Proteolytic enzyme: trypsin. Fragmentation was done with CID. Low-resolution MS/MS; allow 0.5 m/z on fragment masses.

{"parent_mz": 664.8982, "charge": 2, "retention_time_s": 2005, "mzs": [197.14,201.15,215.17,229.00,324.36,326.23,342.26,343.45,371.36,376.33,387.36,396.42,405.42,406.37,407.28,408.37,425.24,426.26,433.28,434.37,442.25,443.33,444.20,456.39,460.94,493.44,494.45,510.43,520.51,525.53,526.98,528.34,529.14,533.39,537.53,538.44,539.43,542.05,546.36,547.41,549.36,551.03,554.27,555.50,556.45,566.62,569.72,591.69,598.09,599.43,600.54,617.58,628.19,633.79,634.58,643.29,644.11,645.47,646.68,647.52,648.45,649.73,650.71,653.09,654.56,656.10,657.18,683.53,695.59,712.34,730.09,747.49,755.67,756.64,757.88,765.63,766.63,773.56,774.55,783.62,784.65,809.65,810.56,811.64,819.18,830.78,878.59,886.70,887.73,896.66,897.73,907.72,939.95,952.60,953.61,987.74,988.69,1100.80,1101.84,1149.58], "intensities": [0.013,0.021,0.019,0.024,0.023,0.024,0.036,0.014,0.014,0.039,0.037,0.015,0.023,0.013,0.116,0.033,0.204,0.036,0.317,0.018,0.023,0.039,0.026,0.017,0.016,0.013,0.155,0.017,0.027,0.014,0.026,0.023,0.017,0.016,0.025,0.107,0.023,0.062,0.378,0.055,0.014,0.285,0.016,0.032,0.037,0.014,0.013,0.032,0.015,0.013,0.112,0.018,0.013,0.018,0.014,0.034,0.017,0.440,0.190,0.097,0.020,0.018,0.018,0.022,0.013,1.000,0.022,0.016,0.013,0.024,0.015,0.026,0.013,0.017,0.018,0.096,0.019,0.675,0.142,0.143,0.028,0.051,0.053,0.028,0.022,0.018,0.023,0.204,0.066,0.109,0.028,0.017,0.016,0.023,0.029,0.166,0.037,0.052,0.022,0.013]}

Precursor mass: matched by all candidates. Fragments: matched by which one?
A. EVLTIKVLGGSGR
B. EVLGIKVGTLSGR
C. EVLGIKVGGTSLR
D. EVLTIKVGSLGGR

Result: A, EVLTIKVLGGSGR.

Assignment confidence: 0.99
Peak annotations: 201.15 (a2), 324.36 (b3-H2O), 342.26 (b3), 376.33 (y4), 387.36 (y8(2+)), 425.24 (b4-H2O), 426.26 (b4-H2O 13C), 433.28 (y5), 434.37 (y5 13C), 443.33 (b4), 494.45 (y10(2+)), 538.44 (b5-H2O), 546.36 (y6), 547.41 (y6 13C), 551.03 (y11(2+)), 556.45 (b5), 600.54 (y12(2+)), 645.47 (y7), 656.10 (prec-H2O(2+)), 765.63 (b7-H2O), 773.56 (y8), 774.55 (y8 13C), 783.62 (b7), 784.65 (b7 13C), 878.59 (b8-H2O), 886.70 (y9), 887.73 (y9 13C), 896.66 (b8), 897.73 (b8 13C), 953.61 (b9), 987.74 (y10), 988.69 (y10 13C), 1100.80 (y11), 1101.84 (y11 13C)